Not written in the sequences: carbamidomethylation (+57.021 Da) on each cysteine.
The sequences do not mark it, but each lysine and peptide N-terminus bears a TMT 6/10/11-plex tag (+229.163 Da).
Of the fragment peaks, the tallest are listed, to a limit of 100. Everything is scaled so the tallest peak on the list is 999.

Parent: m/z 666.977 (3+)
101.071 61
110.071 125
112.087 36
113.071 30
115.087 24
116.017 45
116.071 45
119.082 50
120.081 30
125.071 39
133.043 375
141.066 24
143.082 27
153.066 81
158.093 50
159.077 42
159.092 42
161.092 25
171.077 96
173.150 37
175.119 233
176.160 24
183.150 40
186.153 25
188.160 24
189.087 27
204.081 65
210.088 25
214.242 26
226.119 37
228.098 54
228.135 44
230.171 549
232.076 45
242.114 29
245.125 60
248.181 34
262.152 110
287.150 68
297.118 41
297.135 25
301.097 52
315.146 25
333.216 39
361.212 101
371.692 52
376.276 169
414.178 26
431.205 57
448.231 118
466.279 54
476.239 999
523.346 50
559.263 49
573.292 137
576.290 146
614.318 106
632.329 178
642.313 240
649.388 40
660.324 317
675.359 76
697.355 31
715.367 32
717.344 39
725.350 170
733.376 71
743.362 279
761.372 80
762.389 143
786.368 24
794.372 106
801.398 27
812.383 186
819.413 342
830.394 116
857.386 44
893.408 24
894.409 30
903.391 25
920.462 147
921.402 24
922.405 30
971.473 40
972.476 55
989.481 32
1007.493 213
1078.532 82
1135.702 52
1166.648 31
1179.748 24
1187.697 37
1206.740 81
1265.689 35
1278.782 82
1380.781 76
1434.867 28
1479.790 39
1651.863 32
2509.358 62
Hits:
#1 MDPSTCASTGSVQWSR: 0.99
Modifications: only the fixed ones
Molecular formula: C79[13C]4H132N23[15N]O29S2
Calculated monoisotopic mass: 1997.9138 Da
Matched intensity: 67%
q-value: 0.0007
Protein: Disintegrin and metalloproteinase domain-containing protein 10 (ADAM10, O14672)
Position in protein: 602-617
Precursor neutral mass: 1997.909 Da
Explained peaks: b(2)+ at 476.239, tag ion at 230.171, imm C(cam) at 133.043, y(7)+ at 819.413, b(4)+ at 660.324, b(5)-H2O+ at 743.362, b(4)-H2O+ at 642.313, y(1)+ at 175.119, y(9)+ at 1007.493, a(4)+ at 632.329, y(8)+ at 920.462, y(4)+ at 576.290, y(6)+ at 762.389, b(3)+ at 573.292, y(3)+ at 448.231, y(2)+ at 262.152, b(1)+ at 361.212, int. ST-H2O at 171.077, y(10)+ at 1078.532, b(5)+ at 761.372, y(5)+ at 675.359, a(5)+ at 733.376, int. QW-CO at 287.150, int. CA-CO at 204.081, imm Q at 101.071, y(2)-NH3+ at 245.125, y(3)-NH3+ at 431.205, y(1)-NH3+ at 158.093, y(4)-NH3+ at 559.263, int. CA at 232.076, int. VQ at 228.135, int. AS at 159.077, imm W at 159.092, a(1)+ at 333.216, imm R-NH3 at 112.087, y(9)-H2O+ at 989.481, int. ST at 189.087, y(7)-H2O+ at 801.398, int. QW at 315.146, int. ST-CO at 161.092, b(6)-H2O+ at 903.391, a(6)+ at 893.408, int. AS-H2O at 141.066, b(6)+ at 921.402

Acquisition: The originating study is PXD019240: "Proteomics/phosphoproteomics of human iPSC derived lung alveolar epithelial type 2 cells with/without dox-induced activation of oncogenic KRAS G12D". The material is from Homo sapiens. Sample details: strain: iPSC line with NKX2-1 GFP and SFTPC tdTomato reporters; material: iPSC-derived alveolar epithelial type 2 cells; genotype: doxycycline-inducible KRAS G12D in AAVS1; extract: whole proteome; tmt mix: doxycycline vs vehicle. Digestion enzyme: trypsin. The instrument in this experiment was Q Exactive HF-X. Note that fragments of known charge are reported as if singly charged.